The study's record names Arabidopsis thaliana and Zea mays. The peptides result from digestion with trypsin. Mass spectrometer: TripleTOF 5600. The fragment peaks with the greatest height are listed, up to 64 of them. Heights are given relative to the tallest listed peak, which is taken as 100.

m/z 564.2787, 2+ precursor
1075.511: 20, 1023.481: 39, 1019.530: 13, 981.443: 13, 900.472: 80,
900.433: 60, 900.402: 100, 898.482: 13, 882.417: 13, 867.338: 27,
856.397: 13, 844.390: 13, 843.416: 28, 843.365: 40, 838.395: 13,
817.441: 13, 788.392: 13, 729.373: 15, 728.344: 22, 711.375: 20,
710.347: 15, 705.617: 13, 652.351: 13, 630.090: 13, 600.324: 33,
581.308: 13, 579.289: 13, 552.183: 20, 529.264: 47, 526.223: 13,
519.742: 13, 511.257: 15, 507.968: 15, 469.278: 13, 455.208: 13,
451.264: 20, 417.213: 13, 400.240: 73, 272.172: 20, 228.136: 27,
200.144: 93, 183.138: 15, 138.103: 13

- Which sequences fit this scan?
  NLGDQAEGAPR (0.99)

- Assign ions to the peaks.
  900.40: y9; 200.14: a2; 400.24: y4; 529.26: y5; 600.32: y6; 843.42: y8; 228.14: b2; 728.34: b7; 711.38: y7-NH3; 272.17: y2; 511.26: y5-H2O; 710.35: y7-H2O; 882.42: y9-H2O; 838.40: b9-H2O; 856.40: b9

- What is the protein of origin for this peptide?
  Putative beta-D-xylosidase 5 (LOC100280070, B8A1R0, Zea mays), residues 106 to 116; number of other genes with the same peptide: 2.

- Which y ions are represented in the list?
  y2, y4, y5, y6, y8 and y9.

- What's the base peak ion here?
  The peak at m/z 900.402 is y9: the last 9 residues (GDQAEGAPR), charge 1+.

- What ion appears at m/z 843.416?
  The signal at m/z 843.416 corresponds to y8, namely the last 8 residues (DQAEGAPR), charge 1+.